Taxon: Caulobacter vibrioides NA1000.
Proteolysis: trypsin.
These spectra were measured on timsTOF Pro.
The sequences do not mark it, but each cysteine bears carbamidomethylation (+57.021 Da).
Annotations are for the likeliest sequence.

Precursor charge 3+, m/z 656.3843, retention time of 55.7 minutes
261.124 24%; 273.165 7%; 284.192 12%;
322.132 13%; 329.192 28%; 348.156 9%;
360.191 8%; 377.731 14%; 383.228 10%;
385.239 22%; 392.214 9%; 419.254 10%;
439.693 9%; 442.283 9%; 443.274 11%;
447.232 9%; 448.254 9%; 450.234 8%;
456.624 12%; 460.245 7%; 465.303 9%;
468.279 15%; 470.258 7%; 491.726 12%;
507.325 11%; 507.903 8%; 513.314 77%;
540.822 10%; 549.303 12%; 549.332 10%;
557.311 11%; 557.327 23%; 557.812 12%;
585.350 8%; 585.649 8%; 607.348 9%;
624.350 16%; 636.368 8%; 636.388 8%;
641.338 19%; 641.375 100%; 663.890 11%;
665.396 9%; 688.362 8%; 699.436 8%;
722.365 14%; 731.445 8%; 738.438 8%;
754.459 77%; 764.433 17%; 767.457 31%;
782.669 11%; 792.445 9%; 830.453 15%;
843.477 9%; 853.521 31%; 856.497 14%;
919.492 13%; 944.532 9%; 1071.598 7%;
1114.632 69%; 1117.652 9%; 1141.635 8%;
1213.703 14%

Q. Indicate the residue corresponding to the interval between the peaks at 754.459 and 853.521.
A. A difference of 99.062 is observed; it matches valine (V), residue mass 99.068.

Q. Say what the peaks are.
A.
mz,ion
261.124,PY internal
284.192,b3
329.192,y3
348.156,SPY internal
360.191,PYV internal
377.731,y7++
383.228,LTPA internal
385.239,b4
442.283,y4
470.258,PATIS internal
513.314,y5
557.327,y10++
624.350,y6-NH3
636.368,b7-H2O
641.375,y6
754.459,y7
767.457,b8
853.521,y8
1114.632,b11
1213.703,b12

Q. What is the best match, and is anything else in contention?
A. LGLTPATISPYVIQALGPR
Confidence: firm, 99%

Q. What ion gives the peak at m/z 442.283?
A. The ion at m/z 442.283 is y4, corresponding to the last 4 residues (LGPR), charge 1+.

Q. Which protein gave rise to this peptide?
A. Methylglutaconyl-CoA hydratase (CCNA_02251, A0A0H3CA75), residues 156 to 174.

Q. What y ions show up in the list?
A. y3, y4, y5, y6, y7, y8 and y10.